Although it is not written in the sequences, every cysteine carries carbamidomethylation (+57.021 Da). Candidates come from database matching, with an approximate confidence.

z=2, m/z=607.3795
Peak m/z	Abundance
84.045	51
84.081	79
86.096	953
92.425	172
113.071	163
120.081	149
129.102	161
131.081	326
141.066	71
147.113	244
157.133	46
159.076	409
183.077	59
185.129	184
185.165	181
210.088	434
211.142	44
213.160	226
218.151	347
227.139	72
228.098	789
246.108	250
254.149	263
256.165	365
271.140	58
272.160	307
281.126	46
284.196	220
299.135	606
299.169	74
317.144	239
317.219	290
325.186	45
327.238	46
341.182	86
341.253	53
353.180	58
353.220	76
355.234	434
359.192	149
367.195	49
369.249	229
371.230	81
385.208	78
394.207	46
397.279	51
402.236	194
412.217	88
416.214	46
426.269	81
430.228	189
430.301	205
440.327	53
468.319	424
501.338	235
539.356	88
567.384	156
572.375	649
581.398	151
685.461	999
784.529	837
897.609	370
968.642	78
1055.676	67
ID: ASSALVLAALVAK (0.99)
Modified residues: none | Molecular formula: C55H100N14O16 | Explained intensity: 80% | Cleavages seen: 11 of 12 | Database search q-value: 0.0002 | Protein match: UDP-N-acetylglucosamine 1-carboxyvinyltransferase (murA, P56189) | Residues: 375-387 | Taxon: Helicobacter pylori | Precursor neutral mass: 1212.744 Da | Residues whose order the peaks leave open: A1-S2
What each peak is:
Imm-K-NH3: 84.081
Imm-L/I: 86.096
y1-H2O+: 129.102
a2+: 131.081
b2-H2O+: 141.066
y1+: 147.113
int(AL-CO): 157.133
b2+: 159.076
int(AL): 185.129
int(LV-CO): 185.165
int(LV): 213.160
y2+: 218.151
b3-H2O+: 228.098
b3+: 246.108
int(SAL-H2O): 254.149
int(LAA): 256.165
int(SAL): 272.160
int(ALV): 284.196
b4-H2O+: 299.135
b4+: 317.144
y3+: 317.219
int(VLAA): 355.234
int(SSAL): 359.192
int(LAAL): 369.249
int(SALV): 371.230
int(ALVL): 397.279
a5+: 402.236
b5-H2O+: 412.217
b5+: 430.228
y4+: 430.301
y5+: 501.338
y6+: 572.375
y7+: 685.461
y8+: 784.529
y9+: 897.609
y10+: 968.642
y11+: 1055.676

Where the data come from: Sample conditions: organism: Helicobacter pylori. Protease for the digest: trypsin.